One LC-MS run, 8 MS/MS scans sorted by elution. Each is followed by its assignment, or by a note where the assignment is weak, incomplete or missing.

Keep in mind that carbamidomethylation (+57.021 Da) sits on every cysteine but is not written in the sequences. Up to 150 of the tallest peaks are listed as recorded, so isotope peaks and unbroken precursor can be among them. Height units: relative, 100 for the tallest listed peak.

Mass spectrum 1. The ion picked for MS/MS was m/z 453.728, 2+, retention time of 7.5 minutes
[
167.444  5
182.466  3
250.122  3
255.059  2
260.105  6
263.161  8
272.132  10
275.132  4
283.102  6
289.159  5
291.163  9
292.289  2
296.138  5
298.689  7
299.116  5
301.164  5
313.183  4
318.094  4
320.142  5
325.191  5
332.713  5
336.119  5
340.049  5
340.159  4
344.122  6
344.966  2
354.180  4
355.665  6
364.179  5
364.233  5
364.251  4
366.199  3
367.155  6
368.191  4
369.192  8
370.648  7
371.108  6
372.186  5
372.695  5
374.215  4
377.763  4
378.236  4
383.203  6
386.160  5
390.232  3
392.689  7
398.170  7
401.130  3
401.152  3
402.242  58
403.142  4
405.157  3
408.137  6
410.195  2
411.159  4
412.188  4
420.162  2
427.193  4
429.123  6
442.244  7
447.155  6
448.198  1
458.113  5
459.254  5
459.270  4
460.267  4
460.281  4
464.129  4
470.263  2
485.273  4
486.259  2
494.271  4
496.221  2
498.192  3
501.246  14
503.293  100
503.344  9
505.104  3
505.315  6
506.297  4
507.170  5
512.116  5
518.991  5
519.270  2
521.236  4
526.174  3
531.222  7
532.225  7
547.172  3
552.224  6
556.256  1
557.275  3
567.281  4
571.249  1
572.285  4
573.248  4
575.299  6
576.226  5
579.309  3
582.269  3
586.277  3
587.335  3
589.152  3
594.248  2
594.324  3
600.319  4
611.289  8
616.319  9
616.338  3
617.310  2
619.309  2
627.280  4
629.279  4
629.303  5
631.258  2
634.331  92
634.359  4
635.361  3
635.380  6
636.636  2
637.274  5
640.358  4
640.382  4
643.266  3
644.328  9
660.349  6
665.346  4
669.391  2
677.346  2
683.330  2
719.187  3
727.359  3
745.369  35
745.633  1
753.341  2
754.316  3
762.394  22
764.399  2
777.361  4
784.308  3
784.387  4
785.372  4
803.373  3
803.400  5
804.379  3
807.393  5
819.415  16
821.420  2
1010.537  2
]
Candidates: {"SGQMTLNR": "firm, 99%"}
Modifications: none | Calculated monoisotopic mass: 905.4389 Da | Bond coverage: 6 of 7 | Order taken from the database: N7-R8
Identified fragments: [(260.11, "QM internal"), (272.13, "y2-NH3"), (289.16, "y2"), (372.70, "y6-H2O^2"), (402.24, "y3"), (485.27, "y4-H2O"), (486.26, "y4-NH3"), (503.29, "y4"), (616.32, "y5-H2O"), (617.31, "y5-NH3"), (634.33, "y5"), (745.37, "y6-NH3"), (762.39, "y6"), (819.42, "y7")]

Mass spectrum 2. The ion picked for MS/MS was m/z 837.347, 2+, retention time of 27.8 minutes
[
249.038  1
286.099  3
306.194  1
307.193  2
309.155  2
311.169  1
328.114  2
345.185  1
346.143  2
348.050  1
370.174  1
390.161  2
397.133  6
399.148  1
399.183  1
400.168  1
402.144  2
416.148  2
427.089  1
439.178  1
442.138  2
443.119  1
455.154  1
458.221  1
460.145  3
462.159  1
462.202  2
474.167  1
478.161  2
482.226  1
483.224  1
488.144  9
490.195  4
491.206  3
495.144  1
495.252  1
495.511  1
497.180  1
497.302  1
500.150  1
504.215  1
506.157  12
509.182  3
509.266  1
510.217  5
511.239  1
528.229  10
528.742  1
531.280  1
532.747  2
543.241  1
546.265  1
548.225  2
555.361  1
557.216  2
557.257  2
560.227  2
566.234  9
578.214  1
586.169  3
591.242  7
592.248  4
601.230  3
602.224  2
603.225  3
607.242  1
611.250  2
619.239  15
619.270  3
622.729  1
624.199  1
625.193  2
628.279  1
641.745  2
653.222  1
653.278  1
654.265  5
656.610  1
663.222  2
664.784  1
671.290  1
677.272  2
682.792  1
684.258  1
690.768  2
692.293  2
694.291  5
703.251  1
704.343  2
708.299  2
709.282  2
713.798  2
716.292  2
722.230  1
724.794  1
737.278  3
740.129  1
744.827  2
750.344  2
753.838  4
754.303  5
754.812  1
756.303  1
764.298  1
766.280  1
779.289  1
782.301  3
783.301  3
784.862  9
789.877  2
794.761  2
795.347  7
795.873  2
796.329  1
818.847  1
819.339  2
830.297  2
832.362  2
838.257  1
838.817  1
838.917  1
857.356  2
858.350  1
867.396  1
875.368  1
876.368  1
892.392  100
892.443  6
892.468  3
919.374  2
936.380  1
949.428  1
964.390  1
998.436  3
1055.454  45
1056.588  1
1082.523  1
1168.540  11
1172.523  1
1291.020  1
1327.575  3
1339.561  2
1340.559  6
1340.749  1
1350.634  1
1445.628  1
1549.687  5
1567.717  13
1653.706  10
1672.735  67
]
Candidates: {"ETDCLYPTQCGSSR": "good, 90%"}
Modifications: only the fixed ones | Calculated monoisotopic mass: 1672.6821 Da | Bond coverage: 7 of 13 | Order taken from the database: E1-D3, C10-R14
Identified fragments: [(328.11, "b3-H2O"), (478.16, "a4"), (488.14, "b4-H2O"), (490.20, "TDCL internal"), (506.16, "b4"), (528.23, "y9^2"), (548.23, "y5-H2O"), (566.23, "y5"), (591.24, "a5"), (592.25, "a5+i"), (601.23, "b5-H2O"), (619.24, "b5"), (664.78, "y11^2"), (677.27, "y6-NH3"), (694.29, "y6"), (754.30, "a6"), (764.30, "b6-H2O"), (782.30, "b6"), (783.30, "b6+i"), (795.35, "y7"), (875.37, "y8-NH3"), (876.37, "y8-NH3+i"), (892.39, "y8"), (1055.45, "y9"), (1168.54, "y10")]

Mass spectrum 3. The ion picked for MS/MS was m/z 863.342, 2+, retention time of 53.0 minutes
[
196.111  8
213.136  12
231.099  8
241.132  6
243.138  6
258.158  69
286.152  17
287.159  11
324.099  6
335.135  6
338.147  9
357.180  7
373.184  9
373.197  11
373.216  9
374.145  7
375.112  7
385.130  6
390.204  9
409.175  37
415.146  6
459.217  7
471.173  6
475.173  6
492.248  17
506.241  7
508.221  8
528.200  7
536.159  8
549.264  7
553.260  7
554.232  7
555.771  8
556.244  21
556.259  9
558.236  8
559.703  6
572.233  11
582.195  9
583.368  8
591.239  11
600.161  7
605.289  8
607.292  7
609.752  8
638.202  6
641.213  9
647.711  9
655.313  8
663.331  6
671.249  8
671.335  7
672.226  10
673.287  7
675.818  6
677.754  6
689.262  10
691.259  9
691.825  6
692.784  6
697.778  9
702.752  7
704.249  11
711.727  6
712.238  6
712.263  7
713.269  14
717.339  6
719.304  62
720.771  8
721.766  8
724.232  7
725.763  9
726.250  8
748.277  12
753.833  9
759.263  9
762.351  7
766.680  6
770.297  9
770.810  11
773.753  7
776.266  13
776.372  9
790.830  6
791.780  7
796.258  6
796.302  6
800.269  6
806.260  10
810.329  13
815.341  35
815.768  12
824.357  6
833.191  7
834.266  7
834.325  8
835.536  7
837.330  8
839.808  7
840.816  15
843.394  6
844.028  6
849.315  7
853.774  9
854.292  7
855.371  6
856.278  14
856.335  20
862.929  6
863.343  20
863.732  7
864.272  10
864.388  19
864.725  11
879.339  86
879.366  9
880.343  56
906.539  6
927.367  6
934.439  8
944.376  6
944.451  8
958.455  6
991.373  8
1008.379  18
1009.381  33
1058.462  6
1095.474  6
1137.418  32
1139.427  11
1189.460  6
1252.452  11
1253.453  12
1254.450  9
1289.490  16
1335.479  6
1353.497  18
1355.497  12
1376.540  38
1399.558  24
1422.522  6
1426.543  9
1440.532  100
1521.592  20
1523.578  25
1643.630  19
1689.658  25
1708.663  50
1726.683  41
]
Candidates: {"WVSTDEECYFM[+15.9949]DK": "firm, 99%"}
Modifications: oxidation on M11 | Calculated monoisotopic mass: 1724.6698 Da | Bond coverage: 10 of 12 | Order taken from the database: M11-K13
Identified fragments: [(258.16, "a2"), (286.15, "b2"), (373.18, "b3"), (409.18, "y3"), (471.17, "CYF internal"), (492.25, "y4-CH4SO"), (556.24, "y4"), (655.31, "y5-CH4SO"), (712.26, "y11-NH3^2"), (719.30, "y5"), (720.77, "y11^2"), (770.30, "y12^2"), (815.34, "y6-CH4SO"), (863.34, "prec^2"), (879.34, "y6"), (880.34, "y6+i"), (944.38, "y7-CH4SO"), (1008.38, "y7"), (1137.42, "y8"), (1252.45, "y9"), (1253.45, "y9+i"), (1254.45, "y9+2i"), (1289.49, "y10-CH4SO"), (1335.48, "y10-H2O"), (1353.50, "y10"), (1422.52, "y11-H2O"), (1440.53, "y11"), (1521.59, "y12-H2O")]

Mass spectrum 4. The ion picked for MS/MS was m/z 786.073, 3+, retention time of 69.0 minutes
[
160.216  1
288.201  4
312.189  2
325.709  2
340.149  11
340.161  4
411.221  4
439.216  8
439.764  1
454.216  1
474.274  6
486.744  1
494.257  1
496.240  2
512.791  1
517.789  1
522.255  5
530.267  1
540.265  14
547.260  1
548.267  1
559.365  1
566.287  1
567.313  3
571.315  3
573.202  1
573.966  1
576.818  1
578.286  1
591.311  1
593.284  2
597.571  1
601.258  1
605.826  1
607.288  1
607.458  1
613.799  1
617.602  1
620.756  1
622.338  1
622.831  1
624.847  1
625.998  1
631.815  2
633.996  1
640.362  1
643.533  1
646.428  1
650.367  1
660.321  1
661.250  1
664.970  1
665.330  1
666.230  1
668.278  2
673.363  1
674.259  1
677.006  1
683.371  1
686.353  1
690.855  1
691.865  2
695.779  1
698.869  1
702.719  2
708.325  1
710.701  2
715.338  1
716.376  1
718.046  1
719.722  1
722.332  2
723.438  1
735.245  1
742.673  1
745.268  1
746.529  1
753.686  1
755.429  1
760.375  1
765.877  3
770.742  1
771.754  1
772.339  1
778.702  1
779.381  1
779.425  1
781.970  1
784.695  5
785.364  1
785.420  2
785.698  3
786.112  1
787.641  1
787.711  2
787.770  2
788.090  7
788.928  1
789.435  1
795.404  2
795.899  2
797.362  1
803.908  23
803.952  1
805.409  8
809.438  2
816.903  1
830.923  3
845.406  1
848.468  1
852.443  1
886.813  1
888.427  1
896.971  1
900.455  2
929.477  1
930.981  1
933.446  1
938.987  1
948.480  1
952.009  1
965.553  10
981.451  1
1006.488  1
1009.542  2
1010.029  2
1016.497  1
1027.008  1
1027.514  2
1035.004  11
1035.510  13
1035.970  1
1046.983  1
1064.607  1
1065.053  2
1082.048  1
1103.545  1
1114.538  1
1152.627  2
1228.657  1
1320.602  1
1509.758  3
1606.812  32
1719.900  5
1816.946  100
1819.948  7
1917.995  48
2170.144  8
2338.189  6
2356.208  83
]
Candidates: {"[-17.0265]-QVEVTPLPEHLTNCVRPDIR": "good, 90%"}
Modifications: cyclisation to pyroglutamate on the N-terminus | Calculated monoisotopic mass: 2355.2005 Da | Bond coverage: 9 of 19 | Order taken from the database: Q1-E3, L11-D18, I19-R20
Identified fragments: [(288.20, "y2"), (312.19, "TPL internal"), (340.15, "b3"), (411.22, "a4"), (439.22, "b4"), (522.26, "b5-H2O"), (540.27, "b5"), (622.34, "y10^2"), (690.86, "y11^2"), (795.40, "y13-NH3^2"), (795.90, "y13-NH3^2+i"), (803.91, "y13^2"), (900.46, "y15-NH3^2"), (1035.00, "b18^2"), (1035.51, "b18^2+i"), (1065.05, "y18-NH3^2"), (1509.76, "y12"), (1606.81, "y13"), (1719.90, "y14"), (1816.95, "y15"), (1918.00, "y16"), (2356.21, "prec")]

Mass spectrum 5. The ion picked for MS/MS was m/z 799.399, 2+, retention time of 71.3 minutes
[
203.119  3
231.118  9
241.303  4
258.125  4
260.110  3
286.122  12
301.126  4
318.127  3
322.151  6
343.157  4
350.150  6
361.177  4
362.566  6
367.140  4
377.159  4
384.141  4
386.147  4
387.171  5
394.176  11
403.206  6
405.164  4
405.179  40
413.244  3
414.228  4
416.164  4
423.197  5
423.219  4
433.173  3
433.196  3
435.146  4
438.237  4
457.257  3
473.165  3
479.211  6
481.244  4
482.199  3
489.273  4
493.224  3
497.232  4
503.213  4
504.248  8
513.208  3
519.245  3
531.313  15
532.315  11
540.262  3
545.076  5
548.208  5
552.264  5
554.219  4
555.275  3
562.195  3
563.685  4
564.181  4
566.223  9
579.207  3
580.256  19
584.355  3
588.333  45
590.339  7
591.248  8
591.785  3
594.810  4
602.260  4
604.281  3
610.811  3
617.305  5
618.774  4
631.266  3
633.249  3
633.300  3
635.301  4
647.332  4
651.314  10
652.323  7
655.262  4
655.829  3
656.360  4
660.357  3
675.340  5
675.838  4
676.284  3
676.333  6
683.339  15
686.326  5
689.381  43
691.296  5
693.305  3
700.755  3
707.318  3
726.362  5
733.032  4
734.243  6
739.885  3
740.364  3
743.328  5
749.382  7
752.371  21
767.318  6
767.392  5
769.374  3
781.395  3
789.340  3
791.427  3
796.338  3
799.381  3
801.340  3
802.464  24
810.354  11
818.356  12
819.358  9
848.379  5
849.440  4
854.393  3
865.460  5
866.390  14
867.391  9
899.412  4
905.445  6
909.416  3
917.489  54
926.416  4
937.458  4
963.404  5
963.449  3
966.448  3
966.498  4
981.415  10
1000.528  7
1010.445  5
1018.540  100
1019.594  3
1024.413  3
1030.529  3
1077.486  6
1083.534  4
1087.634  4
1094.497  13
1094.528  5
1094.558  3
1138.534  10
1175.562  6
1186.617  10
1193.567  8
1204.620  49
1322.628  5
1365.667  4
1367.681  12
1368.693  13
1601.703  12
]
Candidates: {"MVYWTDITGPSISK": "firm, 99%"}
Modifications: none | Calculated monoisotopic mass: 1596.7858 Da | Bond coverage: 8 of 13 | Order taken from the database: M1-V2, P10-K14
Identified fragments: [(203.12, "a2"), (231.12, "b2"), (322.15, "YW-CO internal"), (343.16, "TGPS internal"), (350.15, "YW internal"), (394.18, "b3"), (531.31, "y5"), (552.26, "a4"), (566.22, "YWTD internal"), (580.26, "b4"), (588.33, "y6"), (675.34, "y12-H2O^2"), (675.84, "y12-H2O^2+i"), (689.38, "y7"), (796.34, "b6"), (802.46, "y8"), (909.42, "b7"), (917.49, "y9"), (1000.53, "y10-H2O"), (1018.54, "y10"), (1186.62, "y11-H2O"), (1204.62, "y11"), (1367.68, "y12"), (1368.69, "y12+i")]

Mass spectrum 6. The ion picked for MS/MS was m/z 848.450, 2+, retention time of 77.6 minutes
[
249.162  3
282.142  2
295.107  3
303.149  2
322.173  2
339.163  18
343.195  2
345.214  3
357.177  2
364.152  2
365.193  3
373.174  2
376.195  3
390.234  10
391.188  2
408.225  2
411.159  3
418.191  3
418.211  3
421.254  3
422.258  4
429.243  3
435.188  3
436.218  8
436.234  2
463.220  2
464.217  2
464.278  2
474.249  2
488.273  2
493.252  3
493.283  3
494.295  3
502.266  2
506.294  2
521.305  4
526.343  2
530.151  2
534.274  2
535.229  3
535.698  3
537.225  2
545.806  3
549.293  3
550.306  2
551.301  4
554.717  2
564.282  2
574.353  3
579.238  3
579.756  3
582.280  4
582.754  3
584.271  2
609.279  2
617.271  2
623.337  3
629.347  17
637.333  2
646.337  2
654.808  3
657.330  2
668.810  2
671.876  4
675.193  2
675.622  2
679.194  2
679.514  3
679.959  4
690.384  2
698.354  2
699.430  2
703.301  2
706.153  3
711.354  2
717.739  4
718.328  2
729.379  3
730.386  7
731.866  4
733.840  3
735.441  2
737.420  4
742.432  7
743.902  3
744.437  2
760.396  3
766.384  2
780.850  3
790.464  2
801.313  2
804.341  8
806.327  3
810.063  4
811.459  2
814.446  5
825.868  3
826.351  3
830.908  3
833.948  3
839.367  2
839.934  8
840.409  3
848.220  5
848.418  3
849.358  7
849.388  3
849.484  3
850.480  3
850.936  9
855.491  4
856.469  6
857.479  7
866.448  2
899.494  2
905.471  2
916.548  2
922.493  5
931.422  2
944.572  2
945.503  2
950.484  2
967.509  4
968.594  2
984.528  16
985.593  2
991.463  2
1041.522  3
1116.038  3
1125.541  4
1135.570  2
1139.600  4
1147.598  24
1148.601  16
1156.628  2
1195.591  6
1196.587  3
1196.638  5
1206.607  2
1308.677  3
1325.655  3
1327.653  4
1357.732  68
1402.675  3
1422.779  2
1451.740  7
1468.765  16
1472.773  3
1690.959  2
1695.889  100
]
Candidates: {"[-17.0265]-QVQPLYQNLHAFVR": "firm, 99%"}
Modifications: cyclisation to pyroglutamate on the N-terminus | Calculated monoisotopic mass: 1694.8893 Da | Bond coverage: 8 of 13 | Order taken from the database: Q1-Q3, H10-A11, F12-R14
Identified fragments: [(339.16, "b3"), (365.19, "NLH internal"), (418.21, "b4-H2O"), (421.25, "y3"), (436.22, "b4"), (493.25, "QNLH internal"), (521.31, "a5"), (549.29, "b5"), (629.35, "y5"), (742.43, "y6"), (839.93, "prec-NH3^2"), (840.41, "b7"), (856.47, "y7"), (967.51, "y8-NH3"), (984.53, "y8"), (1147.60, "y9"), (1148.60, "y9+i"), (1357.73, "y11"), (1468.77, "y12-NH3"), (1695.89, "prec")]

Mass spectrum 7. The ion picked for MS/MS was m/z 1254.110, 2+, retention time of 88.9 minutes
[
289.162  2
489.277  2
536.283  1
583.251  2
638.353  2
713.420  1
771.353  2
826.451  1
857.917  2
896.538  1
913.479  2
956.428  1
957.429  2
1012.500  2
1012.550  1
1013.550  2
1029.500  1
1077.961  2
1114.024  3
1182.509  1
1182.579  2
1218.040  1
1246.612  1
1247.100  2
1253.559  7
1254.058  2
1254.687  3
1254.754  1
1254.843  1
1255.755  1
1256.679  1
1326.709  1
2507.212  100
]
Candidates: {"ILGPNSMLSVLEAPESCGYSLNR": "tentative, 60%"}
Identified fragments: [(289.16, "y2"), (489.28, "y4"), (826.45, "b8"), (913.48, "b9"), (956.43, "y8"), (1012.55, "b10"), (1182.51, "y10"), (2507.21, "prec")]

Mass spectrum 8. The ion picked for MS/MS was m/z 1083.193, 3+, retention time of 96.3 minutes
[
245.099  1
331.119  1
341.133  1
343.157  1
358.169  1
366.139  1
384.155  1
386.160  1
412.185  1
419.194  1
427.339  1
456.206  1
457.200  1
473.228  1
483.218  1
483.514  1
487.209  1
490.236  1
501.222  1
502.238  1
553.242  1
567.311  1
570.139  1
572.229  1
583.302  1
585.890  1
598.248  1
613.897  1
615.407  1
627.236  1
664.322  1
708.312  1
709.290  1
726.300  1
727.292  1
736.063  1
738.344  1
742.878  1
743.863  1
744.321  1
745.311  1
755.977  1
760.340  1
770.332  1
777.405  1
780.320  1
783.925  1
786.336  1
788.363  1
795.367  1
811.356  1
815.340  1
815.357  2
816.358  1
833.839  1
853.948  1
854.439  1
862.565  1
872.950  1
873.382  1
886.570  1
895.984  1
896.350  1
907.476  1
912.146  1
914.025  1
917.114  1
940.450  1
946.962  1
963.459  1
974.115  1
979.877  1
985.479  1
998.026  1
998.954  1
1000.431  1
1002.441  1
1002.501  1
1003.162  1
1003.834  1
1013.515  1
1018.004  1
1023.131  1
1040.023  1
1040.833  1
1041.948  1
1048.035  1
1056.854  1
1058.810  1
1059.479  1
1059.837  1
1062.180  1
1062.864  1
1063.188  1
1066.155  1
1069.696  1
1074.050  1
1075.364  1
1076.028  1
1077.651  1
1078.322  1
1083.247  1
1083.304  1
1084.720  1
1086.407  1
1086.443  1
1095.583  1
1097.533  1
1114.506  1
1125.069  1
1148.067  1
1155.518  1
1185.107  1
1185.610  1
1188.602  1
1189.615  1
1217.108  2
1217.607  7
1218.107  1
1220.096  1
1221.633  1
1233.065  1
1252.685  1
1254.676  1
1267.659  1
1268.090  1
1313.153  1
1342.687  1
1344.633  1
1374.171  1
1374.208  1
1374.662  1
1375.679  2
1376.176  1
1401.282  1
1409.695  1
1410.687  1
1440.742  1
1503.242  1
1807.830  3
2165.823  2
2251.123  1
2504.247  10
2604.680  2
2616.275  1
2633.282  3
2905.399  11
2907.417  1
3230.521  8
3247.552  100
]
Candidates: {"AGDVSANEAGQTLLIAFNHLAAETDLM[+15.9949]EMAK": "speculative, 30%", "AGDVSANEAGQTLLIAFNHLAAETDLMEM[+15.9949]AK": "speculative, 30%"}
Positional isomers that this scan does not fully resolve.
Identified fragments (best match): [(343.16, "b4"), (358.17, "AGQT internal"), (412.19, "b5-H2O"), (483.22, "b6-H2O"), (598.25, "b7-NH3"), (726.30, "b8-H2O"), (727.29, "b8-NH3"), (738.34, "y6"), (744.32, "b8"), (795.37, "y14^2"), (815.36, "b9"), (816.36, "b9+i"), (946.96, "b19-NH3^2"), (1000.43, "b11"), (1074.05, "y19^2"), (1185.11, "y22-CH4SO^2"), (1185.61, "y22-CH4SO^2+i"), (1188.60, "y21^2"), (1217.11, "y22^2"), (1374.17, "y25^2"), (1374.66, "y25^2+i"), (1409.70, "y26^2"), (1440.74, "b15"), (1807.83, "y16"), (2504.25, "y23"), (2616.28, "y24-NH3"), (2633.28, "y24"), (2905.40, "y27"), (3247.55, "prec")]

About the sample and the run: The protein sample was treated with trypsin for digestion. Note that the instrument was timsTOF Pro.